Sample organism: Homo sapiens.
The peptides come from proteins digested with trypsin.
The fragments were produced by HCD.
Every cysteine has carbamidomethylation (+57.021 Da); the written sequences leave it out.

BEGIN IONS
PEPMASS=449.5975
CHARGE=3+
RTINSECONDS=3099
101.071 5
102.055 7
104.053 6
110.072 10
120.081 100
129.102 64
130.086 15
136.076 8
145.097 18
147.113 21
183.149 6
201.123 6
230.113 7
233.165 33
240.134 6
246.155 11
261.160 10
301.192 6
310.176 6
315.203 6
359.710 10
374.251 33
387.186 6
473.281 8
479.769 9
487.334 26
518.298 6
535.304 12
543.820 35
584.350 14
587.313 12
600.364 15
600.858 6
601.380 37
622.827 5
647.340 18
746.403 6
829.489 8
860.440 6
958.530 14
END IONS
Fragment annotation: 102.055 = immonium E | 120.081 = immonium F | 129.102 = y1-18 | 130.086 = y1-17 | 147.113 = y1 | 233.165 = a2 | 261.160 = b2 | 301.192 = y5^2+ | 374.251 = y3 | 387.186 = int(KEE) | 479.769 = y8^2+ | 487.334 = y4 | 518.298 = b4 | 535.304 = y9-17^2+ | 543.820 = y9^2+ | 584.350 = y5-17 | 600.364 = y10^2+ | 601.380 = y5 | 647.340 = b5 | 746.403 = b6 | 829.489 = y7 | 860.440 = b7 | 958.530 = y8
Likeliest peptide: FLKEEVNIARK (confidence 99%)
Modifications: none; Explained intensity: 78%; Backbone bonds with an ion: 9 of 10; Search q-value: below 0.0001; From protein: Neuronal-specific septin-3 (SEPTIN3, Q9UH03); Precursor neutral mass: 1345.771 Da